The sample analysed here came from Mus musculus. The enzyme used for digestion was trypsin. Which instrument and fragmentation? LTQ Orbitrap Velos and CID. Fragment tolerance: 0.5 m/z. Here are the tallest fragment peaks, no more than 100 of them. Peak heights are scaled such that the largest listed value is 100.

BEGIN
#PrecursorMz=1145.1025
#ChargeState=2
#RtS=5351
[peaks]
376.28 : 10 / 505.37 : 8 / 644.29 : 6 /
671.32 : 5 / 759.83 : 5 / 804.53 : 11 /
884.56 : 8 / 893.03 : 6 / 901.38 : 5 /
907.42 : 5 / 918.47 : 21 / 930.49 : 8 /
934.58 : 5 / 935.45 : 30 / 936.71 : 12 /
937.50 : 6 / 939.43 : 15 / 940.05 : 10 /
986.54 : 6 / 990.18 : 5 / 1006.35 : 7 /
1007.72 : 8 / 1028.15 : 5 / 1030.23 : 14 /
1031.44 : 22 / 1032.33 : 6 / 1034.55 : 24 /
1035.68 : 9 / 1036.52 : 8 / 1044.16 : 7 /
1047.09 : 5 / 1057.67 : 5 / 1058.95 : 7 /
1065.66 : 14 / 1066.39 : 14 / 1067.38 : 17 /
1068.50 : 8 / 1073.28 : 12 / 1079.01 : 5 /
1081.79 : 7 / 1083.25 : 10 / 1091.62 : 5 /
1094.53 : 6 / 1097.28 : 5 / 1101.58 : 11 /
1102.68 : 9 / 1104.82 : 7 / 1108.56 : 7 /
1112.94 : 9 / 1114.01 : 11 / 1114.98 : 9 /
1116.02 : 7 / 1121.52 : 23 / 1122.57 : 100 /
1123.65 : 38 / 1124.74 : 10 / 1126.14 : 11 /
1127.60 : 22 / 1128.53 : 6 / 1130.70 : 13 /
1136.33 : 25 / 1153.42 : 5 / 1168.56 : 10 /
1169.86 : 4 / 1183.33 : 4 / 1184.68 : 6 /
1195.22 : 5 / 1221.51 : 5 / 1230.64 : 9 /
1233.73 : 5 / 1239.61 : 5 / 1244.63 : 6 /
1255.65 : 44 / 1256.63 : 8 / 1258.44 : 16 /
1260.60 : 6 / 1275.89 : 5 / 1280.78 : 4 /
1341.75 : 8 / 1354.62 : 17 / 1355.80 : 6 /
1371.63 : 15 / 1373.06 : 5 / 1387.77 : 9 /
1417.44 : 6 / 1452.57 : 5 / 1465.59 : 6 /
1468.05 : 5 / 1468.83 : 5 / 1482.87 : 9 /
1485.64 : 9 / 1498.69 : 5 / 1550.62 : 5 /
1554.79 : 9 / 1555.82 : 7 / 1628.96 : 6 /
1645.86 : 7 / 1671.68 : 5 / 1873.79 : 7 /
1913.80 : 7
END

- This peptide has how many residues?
  It contains 13 residues.

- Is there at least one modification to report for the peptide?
  Yes, it has a TMT 6/10/11-plex tag on the N-terminus, N-ethylmaleimide on C2 and a TMT 6/10/11-plex tag on K13.

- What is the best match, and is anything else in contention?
  * [TMT6plex]-WC[Nethylmaleimide]YQVSHLNWLEK[TMT6plex] (prob. 0.99)

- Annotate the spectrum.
  376.28 -> y_1, 505.37 -> y_2, 644.29 -> b_2, 804.53 -> y_4, 901.38 -> y_5-NH3, 907.42 -> a_4, 918.47 -> y_5, 935.45 -> b_4, 1006.35 -> a_5, 1031.44 -> y_6, 1032.33 -> y_6 13C, 1034.55 -> b_5, 1035.68 -> b_5 13C, 1121.52 -> b_6, 1136.33 -> precursor-H2O++, 1168.56 -> y_7, 1230.64 -> a_7, 1255.65 -> y_8, 1256.63 -> y_8 13C, 1258.44 -> b_7, 1354.62 -> y_9 or b_8-NH3, 1371.63 -> b_8, 1482.87 -> y_10, 1485.64 -> b_9, 1628.96 -> y_11-NH3, 1645.86 -> y_11, 1671.68 -> b_10, 1873.79 -> y_12, 1913.80 -> b_12

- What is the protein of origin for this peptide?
  Regulator of microtubule dynamics protein 3 (Rmdn3, Q3UJU9), residues 373 to 385.

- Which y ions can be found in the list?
  y1, y2, y4, y5, y6, y7, y8, y10, y11 and y12.

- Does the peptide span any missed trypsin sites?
  No site was missed.